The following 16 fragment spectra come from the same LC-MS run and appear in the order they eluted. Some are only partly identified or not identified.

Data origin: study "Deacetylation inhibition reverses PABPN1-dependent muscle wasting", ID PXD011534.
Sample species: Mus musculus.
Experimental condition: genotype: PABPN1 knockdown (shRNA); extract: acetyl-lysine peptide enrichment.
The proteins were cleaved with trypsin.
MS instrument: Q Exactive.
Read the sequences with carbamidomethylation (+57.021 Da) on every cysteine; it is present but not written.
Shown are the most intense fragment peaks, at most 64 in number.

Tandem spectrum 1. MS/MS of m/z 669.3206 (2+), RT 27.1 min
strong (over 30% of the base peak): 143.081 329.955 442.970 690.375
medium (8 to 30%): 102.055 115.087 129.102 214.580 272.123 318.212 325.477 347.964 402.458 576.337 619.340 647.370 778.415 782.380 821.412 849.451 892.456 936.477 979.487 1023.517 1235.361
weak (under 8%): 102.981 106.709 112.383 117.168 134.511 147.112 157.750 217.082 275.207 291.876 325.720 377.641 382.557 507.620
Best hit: AAESSAMAATEK[Carbamyl]K
P(correct): 0.85
Also possible: another sequence or form (0.15)
From protein: NADH dehydrogenase [ubiquinone] 1 alpha subcomplex subunit 7 (Ndufa7, Q9Z1P6)
Peak assignments: b2 = 143.08, y6 = 690.38, a2 = 115.09, y2 = 318.21, y7 = 821.41, y8 = 892.46, y5 = 619.34, y9 = 979.49, b3 = 272.12, E immonium = 102.06, y1-H2O = 129.10, y1 = 147.11

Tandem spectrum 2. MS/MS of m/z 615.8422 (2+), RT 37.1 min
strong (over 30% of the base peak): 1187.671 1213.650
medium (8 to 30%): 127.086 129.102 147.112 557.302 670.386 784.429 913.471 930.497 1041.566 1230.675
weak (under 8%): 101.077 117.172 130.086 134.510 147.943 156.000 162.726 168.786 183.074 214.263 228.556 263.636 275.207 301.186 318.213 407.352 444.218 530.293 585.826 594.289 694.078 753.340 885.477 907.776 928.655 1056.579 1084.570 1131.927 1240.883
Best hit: RASEILNEK[Acetyl]K isolated at M+1
P(correct): 0.85
Also possible: another sequence or form (0.15)
From protein: Nebulin (Neb, A0A571BF58)
Peak assignments: b8 = 913.47, b7 = 784.43, y1-H2O = 129.10, b6 = 670.39, b5 = 557.30, y1 = 147.11, a8 = 885.48, y1-NH3 = 130.09, b4 = 444.22

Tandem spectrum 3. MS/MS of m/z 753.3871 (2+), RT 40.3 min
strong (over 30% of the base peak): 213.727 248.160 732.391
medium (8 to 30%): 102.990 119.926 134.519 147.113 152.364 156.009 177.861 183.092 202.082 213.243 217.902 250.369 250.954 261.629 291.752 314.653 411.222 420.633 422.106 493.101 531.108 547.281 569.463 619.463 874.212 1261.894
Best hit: SNSANISHK[Acetyl]LYTK isolated at M+1
P(correct): 0.50
Also possible: another sequence or form (0.50)
Peak assignments: y2 = 248.16, y3 = 411.22, y1 = 147.11, b2 = 202.08

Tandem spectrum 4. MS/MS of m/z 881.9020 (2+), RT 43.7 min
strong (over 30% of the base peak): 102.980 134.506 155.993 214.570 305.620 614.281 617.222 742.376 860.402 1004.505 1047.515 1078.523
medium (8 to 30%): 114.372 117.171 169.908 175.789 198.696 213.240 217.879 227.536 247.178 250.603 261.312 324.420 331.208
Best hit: [Acetyl]-TPCEEVYVKHMGNR isolated at M+1
P(correct): 0.35
Also possible: another sequence or form (0.65)
Peak assignments: y8 = 1004.51, y5 = 614.28, y6 = 742.38

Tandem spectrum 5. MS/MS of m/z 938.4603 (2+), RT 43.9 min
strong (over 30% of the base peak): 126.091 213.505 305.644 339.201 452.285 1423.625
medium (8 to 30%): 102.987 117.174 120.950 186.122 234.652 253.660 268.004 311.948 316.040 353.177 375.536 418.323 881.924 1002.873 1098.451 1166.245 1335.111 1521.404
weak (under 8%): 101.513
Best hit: unknown

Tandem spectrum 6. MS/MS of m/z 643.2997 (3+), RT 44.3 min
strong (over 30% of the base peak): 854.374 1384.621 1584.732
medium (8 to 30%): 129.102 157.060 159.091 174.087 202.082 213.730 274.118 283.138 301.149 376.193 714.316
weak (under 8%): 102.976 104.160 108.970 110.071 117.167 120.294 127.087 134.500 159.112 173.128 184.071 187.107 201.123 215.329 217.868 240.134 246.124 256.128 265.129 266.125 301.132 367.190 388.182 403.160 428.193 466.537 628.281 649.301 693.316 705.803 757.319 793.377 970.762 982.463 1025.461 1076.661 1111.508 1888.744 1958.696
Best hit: NSVSLSWEK[Acetyl]PEHDGGSR isolated at M+1
P(correct): 0.90
From protein: Titin (Ttn, A2ASS6)
Peak assignments: y8 = 854.37, b2 = 202.08, y4 = 376.19, b3 = 301.15, a2 = 174.09, b3-H2O = 283.14, int. SW = 274.12, W immonium = 159.09, H immonium = 110.07, int. SL = 201.12, int. SV = 187.11, y7 = 757.32, int. SL-CO = 173.13, b2-H2O = 184.07, y6 = 628.28, int. SV-CO = 159.11, b4 = 388.18, int. SWE = 403.16, int. SW-CO = 246.12

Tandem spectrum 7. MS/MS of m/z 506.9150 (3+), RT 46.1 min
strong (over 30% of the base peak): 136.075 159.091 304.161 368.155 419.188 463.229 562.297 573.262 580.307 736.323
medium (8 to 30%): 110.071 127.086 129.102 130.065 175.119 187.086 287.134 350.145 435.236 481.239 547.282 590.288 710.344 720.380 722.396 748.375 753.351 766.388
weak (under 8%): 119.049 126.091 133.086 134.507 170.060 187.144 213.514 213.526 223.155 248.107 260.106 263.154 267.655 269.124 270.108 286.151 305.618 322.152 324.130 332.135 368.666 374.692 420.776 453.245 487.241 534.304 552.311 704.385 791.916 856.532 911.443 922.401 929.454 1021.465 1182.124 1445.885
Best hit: ETHIVWYK[Acetyl]DER isolated at M+1
P(correct): 0.99
From protein: Myomesin-1 (Myom1, Q62234)
Peak assignments: y2 = 304.16, Y immonium = 136.08, y3 = 419.19, W immonium = 159.09, b5 = 580.31, b4-H2O = 463.23, b3 = 368.16, b5-H2O = 562.30, b4 = 481.24, b3-H2O = 350.15, y1 = 175.12, b6 = 766.39, H immonium = 110.07, y2-NH3 = 287.13, b6-H2O = 748.38, a4 = 453.25, y2-H2O = 286.15, b7 = 929.45, b6-H2O 2+ = 374.69, b7-H2O = 911.44, K(ac)-NH3 immonium = 126.09, a5 = 552.31

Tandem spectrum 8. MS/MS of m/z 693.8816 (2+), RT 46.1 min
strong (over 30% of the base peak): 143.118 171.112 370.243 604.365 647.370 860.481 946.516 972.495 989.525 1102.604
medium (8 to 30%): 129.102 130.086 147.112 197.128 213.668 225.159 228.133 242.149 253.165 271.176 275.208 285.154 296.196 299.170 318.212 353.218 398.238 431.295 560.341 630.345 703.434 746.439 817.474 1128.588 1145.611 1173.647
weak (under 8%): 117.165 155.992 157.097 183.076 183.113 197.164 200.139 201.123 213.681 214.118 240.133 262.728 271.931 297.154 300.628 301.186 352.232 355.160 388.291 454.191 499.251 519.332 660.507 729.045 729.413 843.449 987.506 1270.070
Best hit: GLAGVENVSELK[Carbamyl]K
P(correct): 0.90
From protein: Glycogen phosphorylase, muscle form (Pygm, Q9WUB3)
Peak assignments: y8 = 989.53, b2 = 171.11, a2 = 143.12, y5 = 647.37, y8-NH3 = 972.50, a5 = 370.24, y7 = 860.48, b4 = 299.17, y1-H2O = 129.10, y10-NH3 = 1128.59, b3 = 242.15, y3 = 431.30, y5-NH3 = 630.35, int. AGV = 228.13, y2 = 318.21, y1-NH3 = 130.09, y4 = 560.34, y1 = 147.11, a4 = 271.18, b5 = 398.24, y10 = 1145.61, y6 = 746.44, y7-NH3 = 843.45, y2-NH3 = 301.19, int. GV = 157.10, y6-NH3 = 729.41, int. NV = 214.12

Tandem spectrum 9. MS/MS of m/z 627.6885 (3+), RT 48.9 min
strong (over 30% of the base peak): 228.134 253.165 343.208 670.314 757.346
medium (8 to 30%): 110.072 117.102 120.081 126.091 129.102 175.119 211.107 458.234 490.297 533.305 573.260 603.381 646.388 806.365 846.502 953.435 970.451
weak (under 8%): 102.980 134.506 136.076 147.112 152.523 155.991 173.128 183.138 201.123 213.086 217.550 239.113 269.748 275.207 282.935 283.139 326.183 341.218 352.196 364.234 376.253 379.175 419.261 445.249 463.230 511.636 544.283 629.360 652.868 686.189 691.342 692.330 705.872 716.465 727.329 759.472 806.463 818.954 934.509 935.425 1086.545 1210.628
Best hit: VQLLHTQNTSLINTK[Carbamyl]K
P(correct): 0.80
Also possible: another sequence or form (0.20)
Peak assignments: b2 = 228.13, y5 = 646.39, y1-H2O = 129.10, y4 = 533.31, y7 = 846.50, H immonium = 110.07, b2-NH3 = 211.11, y6 = 759.47, int. LLH = 364.23, y3 = 419.26, y12-NH3 2+ = 705.87, y5-NH3 = 629.36, b8 = 934.51, b3 = 341.22, y14-NH3 2+ = 818.95, y1 = 147.11, int. LHT = 352.20

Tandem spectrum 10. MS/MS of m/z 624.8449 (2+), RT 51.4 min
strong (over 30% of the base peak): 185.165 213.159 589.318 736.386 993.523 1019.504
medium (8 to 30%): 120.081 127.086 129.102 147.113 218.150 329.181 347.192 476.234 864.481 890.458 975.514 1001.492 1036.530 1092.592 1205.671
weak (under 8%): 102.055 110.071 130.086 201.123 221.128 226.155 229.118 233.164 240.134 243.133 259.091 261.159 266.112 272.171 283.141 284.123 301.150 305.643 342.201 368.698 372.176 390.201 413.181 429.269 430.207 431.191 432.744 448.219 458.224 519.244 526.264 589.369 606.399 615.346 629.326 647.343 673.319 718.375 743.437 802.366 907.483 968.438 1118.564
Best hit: [Acetyl]-LVEKFLEEAK isolated at M+1
P(correct): 0.80
Also possible: LVEK[Acetyl]FLEEAK isolated at M+1 (0.20)
Same sequence; the site is what is uncertain.
Peak assignments under the best match: y8 = 993.52, y6 = 736.39, y5 = 589.32, y4 = 476.23, y7 = 864.48, y1-H2O = 129.10, y2 = 218.15, y8-H2O = 975.51, y9 = 1092.59, y3 = 347.19, y3-H2O = 329.18, y1 = 147.11, F immonium = 120.08, y4-H2O = 458.22, y1-NH3 = 130.09, int. VE = 229.12, y2-NH3 = 201.12, int. FL = 261.16, int. FLE = 390.20, precursor-H2O 2+ = 615.35, y6-H2O = 718.38, E immonium = 102.06, int. LE = 243.13, int. LEE = 372.18, int. FLEE = 519.24, int. EE = 259.09, y6 2+ = 368.70, int. FL-CO = 233.16, y7 2+ = 432.74

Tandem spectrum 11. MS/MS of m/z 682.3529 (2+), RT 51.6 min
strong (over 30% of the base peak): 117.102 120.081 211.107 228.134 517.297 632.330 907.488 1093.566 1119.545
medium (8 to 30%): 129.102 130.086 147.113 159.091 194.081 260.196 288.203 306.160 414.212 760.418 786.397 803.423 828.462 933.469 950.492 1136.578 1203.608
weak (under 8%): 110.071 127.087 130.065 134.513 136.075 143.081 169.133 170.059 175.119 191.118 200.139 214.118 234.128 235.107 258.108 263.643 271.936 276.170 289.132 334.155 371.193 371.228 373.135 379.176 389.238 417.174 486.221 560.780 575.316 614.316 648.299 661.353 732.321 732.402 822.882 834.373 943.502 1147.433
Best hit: VQWFK[Carbamyl]DGAEIK
P(correct): 0.90
From protein: Titin (Ttn, A2ASS6)
Peak assignments: b2 = 228.13, y6 = 632.33, y9-NH3 = 1119.55, b2-NH3 = 211.11, y5 = 517.30, F immonium = 120.08, y1-H2O = 129.10, W immonium = 159.09, y2 = 260.20, y1 = 147.11, y8-NH3 = 933.47, y8 = 950.49, y7-NH3 = 786.40, y9 = 1136.58, int. WF-CO = 306.16, y7 = 803.42, y1-NH3 = 130.09, b3 = 414.21, y6-H2O = 614.32, y3 = 389.24, a2 = 200.14, y3-H2O = 371.23, int. WF = 334.16, int. GAEI = 371.19, int. GAE = 258.11, int. DGAE = 373.14

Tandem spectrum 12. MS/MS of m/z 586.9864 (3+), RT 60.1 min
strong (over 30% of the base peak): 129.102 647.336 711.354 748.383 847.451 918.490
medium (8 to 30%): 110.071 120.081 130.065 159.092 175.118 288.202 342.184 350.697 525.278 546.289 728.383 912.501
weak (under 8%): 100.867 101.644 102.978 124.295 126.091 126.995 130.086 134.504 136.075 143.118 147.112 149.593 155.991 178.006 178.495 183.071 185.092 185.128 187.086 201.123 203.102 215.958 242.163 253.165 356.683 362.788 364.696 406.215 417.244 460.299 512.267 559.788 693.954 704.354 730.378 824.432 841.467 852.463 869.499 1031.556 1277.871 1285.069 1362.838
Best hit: KQNK[Carbamyl]WIAVTTEEIR
P(correct): 0.85
Also possible: another sequence or form (0.15)
From protein: Titin (Ttn, A2ASS6)
Peak assignments: y6 = 748.38, y8 = 918.49, y7 = 847.45, b5-NH3 = 711.35, y5 = 647.34, y4 = 546.29, W immonium = 159.09, b5 = 728.38, y2 = 288.20, b2-H2O 2+ = 120.08, y1 = 175.12, b7 = 912.50, b4-NH3 = 525.28, b6 = 841.47, y3 = 417.24, int. VT = 201.12, b6-NH3 = 824.43, y6-H2O = 730.38, b5 2+ = 364.70, int. TT = 203.10, int. IA = 185.13, int. TT-H2O = 185.09

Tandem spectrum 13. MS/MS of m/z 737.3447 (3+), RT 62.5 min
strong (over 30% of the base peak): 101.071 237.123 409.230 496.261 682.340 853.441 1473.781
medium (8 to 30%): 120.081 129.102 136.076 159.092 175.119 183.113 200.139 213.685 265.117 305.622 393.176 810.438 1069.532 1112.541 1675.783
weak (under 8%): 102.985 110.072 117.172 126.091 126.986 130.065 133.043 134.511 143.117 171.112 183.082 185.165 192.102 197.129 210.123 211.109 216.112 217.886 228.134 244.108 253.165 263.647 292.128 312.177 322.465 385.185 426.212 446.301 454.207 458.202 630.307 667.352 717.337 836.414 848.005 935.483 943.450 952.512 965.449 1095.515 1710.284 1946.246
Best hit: TYQVGWDTFCVK[Carbamyl]WSPHR
P(correct): 0.90
From protein: Collagen alpha-1(XII) chain (Col12a1, Q60847)
Peak assignments: a2 = 237.12, y5 = 682.34, y4 = 496.26, Q immonium = 101.07, y3 = 409.23, y6 = 853.44, Y immonium = 136.08, y1 = 175.12, b2 = 265.12, b3 = 393.18, W immonium = 159.09, F immonium = 120.08, y8 = 1112.54, int. QV-CO = 200.14, int. GW = 244.11, y8-NH3 = 1095.52, y7 = 952.51, b6-H2O = 717.34, C(cam) immonium = 133.04, int. YQ = 292.13, y6-NH3 = 836.41, int. VGWD = 458.20, int. GW-CO = 216.11, y7-NH3 = 935.48, int. QV = 228.13, y9 2+ = 630.31, y2 = 312.18, H immonium = 110.07

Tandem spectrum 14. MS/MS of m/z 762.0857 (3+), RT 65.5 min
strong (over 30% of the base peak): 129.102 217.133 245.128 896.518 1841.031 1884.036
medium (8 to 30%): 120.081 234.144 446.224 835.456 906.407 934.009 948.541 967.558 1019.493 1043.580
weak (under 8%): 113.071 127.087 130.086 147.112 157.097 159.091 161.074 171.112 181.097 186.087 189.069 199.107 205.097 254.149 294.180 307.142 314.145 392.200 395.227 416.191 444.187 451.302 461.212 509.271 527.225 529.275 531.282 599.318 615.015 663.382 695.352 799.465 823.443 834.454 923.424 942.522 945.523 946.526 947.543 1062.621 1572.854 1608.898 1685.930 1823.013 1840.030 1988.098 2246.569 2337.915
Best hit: GVPFPTLTWFK[Carbamyl]APPKKPDSK
P(correct): 0.80
Also possible: another sequence or form (0.20)
Peak assignments: y16 = 1884.04, y8 = 896.52, a2 = 129.10, y4 = 446.22, y2 = 234.14, F immonium = 120.08, y9 = 967.56, y16-NH3 2+ = 934.01, y1 = 147.11, y13 = 1572.85, y14 = 1685.93, b3 = 254.15, b2 = 157.10, y7 = 799.47, W immonium = 159.09, y1-NH3 = 130.09, y16 2+ = 942.52, int. PPKKPD = 663.38, int. PPKK = 451.30, b6 = 599.32

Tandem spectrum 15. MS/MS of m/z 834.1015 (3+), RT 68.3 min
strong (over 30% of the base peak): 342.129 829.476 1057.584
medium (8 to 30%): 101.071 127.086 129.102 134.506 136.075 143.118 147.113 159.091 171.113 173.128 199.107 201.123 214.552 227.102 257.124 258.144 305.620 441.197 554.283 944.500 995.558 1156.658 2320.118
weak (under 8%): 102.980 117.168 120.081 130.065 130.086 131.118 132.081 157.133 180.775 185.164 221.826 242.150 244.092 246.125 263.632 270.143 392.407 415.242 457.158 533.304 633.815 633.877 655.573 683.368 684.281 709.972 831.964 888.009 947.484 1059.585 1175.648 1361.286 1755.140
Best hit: GADPEDVITGAFK[Acetyl]VLDPEGKGTIK isolated at M+1
P(correct): 0.90
Peak assignments: y8 = 829.48, int. DPE = 342.13, y10 = 1057.58, y1 = 147.11, y1-H2O = 129.10, K(ac) immonium = 143.12, y9 = 944.50, int. PEDV = 441.20, a2 = 101.07, y4-NH3 2+ = 201.12, int. PEDVI = 554.28, y11 = 1156.66, b3 = 244.09, y8 2+ = 415.24, y1-NH3 = 130.09, F immonium = 120.08, b7 = 684.28, int. DPED = 457.16

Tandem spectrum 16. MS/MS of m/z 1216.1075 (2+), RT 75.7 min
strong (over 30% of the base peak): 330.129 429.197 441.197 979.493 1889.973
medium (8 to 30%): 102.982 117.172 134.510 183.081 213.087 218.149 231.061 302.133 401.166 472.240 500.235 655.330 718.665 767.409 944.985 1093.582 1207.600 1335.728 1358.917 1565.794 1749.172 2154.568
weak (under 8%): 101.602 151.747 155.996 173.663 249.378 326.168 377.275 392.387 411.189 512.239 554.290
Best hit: DDVVAPDLDLK[Acetyl]DLPDLCYLAK isolated at M+1
P(correct): 0.90
From protein: Titin (Ttn, A2ASS6)
Peak assignments: b3 = 330.13, y8 = 979.49, b4 = 429.20, int. PDLD = 441.20, y10 = 1207.60, y6 = 767.41, a5 = 472.24, b5 = 500.24, y2 = 218.15, b2 = 231.06, int. PD = 213.09, a3 = 302.13, int. PDL = 326.17, b4-H2O = 411.19